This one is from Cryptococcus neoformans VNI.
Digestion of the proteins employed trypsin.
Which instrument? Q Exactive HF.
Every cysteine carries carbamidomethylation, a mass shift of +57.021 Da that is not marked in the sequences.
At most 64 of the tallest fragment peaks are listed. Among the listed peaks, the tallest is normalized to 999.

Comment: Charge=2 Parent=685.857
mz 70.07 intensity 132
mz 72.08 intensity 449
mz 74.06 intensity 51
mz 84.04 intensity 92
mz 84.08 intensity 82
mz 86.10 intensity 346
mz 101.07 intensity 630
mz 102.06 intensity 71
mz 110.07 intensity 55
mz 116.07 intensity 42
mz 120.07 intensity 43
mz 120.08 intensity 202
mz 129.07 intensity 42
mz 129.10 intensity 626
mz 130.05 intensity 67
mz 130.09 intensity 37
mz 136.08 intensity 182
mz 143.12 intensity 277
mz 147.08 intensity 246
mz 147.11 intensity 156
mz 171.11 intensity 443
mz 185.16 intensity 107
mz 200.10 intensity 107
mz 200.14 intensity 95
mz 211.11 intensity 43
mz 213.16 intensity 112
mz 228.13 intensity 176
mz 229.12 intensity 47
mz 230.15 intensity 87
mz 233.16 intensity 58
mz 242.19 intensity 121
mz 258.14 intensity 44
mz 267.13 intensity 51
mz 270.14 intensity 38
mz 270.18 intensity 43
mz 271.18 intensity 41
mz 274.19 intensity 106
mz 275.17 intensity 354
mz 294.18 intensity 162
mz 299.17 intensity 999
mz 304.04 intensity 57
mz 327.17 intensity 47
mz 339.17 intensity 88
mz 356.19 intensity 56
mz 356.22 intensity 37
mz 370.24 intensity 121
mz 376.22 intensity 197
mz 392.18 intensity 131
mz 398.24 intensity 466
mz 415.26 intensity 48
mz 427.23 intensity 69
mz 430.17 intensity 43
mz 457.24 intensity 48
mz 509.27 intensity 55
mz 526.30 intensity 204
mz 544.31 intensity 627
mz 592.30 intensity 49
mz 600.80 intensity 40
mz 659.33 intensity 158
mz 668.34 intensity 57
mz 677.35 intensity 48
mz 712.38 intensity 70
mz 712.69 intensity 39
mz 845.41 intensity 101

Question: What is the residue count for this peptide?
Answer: Length: 12 residues.

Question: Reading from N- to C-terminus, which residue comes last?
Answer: Glutamine, symbol Q.

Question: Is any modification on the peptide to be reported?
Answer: No, none.

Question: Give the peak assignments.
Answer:
* 147.08 = y1 +Q
* 275.17 = y2 +K
* 376.22 = y3 +T
* 544.31 = y5 +PA
* 659.33 = y6 +D
* 845.41 = y7 +W
* 600.80 = y10++ +QVQ
* 171.11 = b2 +VA
* 299.17 = b3 +Q
* 398.24 = b4 +V
* 526.30 = b5 +Q
* 712.38 = b6 +W
* 129.07 = y1-H2O
* 130.05 = y1-NH3
* 258.14 = y2-NH3
* 509.27 = b5-NH3
* 143.12 = a2
* 271.18 = a3
* 370.24 = a4
* 200.10 = int(AQ)
* 200.14 = int(QV-CO)
* 228.13 = int(QV)
* 230.15 = int(TK)
* 270.14 = int(PAT)
* 356.19 = int(QVQ)
* 427.23 = int(AQVQ)
* 430.17 = int(QWD)
* 70.07 = P immonium
* 72.08 = V immonium
* 74.06 = T immonium
* 84.04 = Q-NH3 immonium
* 84.08 = K-NH3 immonium
* 101.07 = Q immonium

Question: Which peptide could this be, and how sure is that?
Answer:
#1 VAQVQWDPATKQ [near certain, 99%]

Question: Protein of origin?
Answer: ATP-citrate synthase (CNAG_04640, J9W0K1), residues 39 to 50.